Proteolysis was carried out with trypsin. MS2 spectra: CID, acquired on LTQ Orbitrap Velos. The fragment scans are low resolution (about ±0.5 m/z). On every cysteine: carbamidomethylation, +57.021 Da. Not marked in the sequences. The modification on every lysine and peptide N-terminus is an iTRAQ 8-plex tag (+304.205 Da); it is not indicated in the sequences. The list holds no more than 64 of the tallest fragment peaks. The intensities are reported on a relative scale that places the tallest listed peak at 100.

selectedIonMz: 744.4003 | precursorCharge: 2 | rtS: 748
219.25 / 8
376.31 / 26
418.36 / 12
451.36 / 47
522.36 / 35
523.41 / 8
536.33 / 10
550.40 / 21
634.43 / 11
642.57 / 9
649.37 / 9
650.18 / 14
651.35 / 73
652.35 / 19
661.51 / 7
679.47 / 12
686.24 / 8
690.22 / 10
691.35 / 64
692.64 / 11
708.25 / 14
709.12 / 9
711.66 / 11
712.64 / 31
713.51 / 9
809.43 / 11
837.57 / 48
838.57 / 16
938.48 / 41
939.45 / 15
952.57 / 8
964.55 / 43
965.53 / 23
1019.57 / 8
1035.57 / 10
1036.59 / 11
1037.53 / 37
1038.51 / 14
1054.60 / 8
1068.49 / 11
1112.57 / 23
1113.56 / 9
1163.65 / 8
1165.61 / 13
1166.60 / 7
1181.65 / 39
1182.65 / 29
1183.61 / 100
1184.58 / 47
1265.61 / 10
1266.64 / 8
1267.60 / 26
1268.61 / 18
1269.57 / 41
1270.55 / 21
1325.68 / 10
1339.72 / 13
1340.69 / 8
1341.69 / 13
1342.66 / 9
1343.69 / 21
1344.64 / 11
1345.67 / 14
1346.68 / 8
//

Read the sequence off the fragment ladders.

The precursor appears at m/z 744.4003 with charge 2+; its neutral mass is 1486.786 Da.

y ions, from the C-terminus, starting at water plus a proton (19.018):
y1 451.36: +432.34 = K(+304.21)
y2 550.40: +99.04 = V
y3 679.47: +129.07 = E
y5 837.57: +158.10 = possibly A + S, or G + T (order not shown)
y6 952.57: +115.00 = D
y7 1112.57: +160.00 = C(+57.02)
Interval from the last y ion to the full peptide (MH+): 375.22 = A with the terminal +304.21

b ladder, read from the N-terminal end, beginning with a proton (1.007):
b1 376.31: +375.30 = A with the terminal +304.21
b2 536.33: +160.02 = C(+57.02)
b3 651.35: +115.02 = D
b5 809.43: +158.08 = possibly A + S, or G + T (order not shown)
b6 938.48: +129.05 = E
b7 1037.53: +99.05 = V
End of the b ladder to MH+ - H2O: 432.25 = K(+304.21)

Together the steps give ACD[gap 158.08]EVK, with each open stretch written as its mass.

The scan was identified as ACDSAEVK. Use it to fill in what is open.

SA accounts for the 158.08 gap (calc. 158.069).
Whole peptide: calculated 1486.791 Da, measured 1486.786.

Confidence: 98%
What each peak is: b1 at 376.31, y1 at 451.36, b2 at 536.33, y2 at 550.40, b3 at 651.35, b3 isotope at 652.35, y3-H2O at 661.51, y3 at 679.47, b5 at 809.43, y5 at 837.57, y5 isotope at 838.57, b6 at 938.48, b6 isotope at 939.45, y6 at 952.57, b7-H2O at 1019.57, b7 at 1037.53, b7 isotope at 1038.51, y7 at 1112.57, y7 isotope at 1113.56